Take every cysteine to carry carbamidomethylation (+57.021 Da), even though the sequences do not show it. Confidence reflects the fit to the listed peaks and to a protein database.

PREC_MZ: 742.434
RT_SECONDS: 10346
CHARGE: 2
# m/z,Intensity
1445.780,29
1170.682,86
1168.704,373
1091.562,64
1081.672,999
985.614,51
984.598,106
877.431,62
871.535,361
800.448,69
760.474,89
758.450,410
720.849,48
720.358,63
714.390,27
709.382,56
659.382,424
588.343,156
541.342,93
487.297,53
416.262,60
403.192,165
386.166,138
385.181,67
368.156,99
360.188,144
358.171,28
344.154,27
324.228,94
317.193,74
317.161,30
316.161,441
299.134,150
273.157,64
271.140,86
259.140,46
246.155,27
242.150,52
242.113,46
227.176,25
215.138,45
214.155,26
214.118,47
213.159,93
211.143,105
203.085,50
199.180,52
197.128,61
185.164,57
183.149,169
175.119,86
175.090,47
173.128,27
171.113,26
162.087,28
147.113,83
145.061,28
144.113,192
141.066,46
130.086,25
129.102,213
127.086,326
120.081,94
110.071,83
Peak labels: 175.119 is y1+ | 246.155 is y2+ | 317.193 is y3+ | 416.262 is y4+ | 487.297 is y5+ | 588.343 is y6+ | 659.382 is y7+ | 758.450 is y8+ | 871.535 is y9+ | 1081.672 is y11+ | 541.342 is y11++ | 1168.704 is y12+ | 316.161 is b3+ | 403.192 is b4+ | 299.134 is b3-NH3+ | 385.181 is b4-H2O+ | 386.166 is b4-NH3+ | 709.382 is b7-NH3+ | 171.113 is internal VA | 183.149 is internal PI-CO | 185.164 is internal LV-CO | 199.180 is internal IL-CO | 211.143 is internal PI | 213.159 is internal LV | 227.176 is internal IL | 242.150 is internal AVA | 273.157 is internal GKS | 324.228 is internal PIL
Hits:
  (carb)-SGKSPILVATAVAAR | confident, 99%
Mods: carbamylation on the N-terminus; Molecular formula: C64H114N20O20; Monoisotopic mass: 1482.8518 Da; Cleavages seen: 11 of 14; Precursor neutral mass: 1482.853 Da

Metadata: Sample: Homo sapiens. Sample details: strain: LoVo. Digest: trypsin. Fragmentation technique: HCD.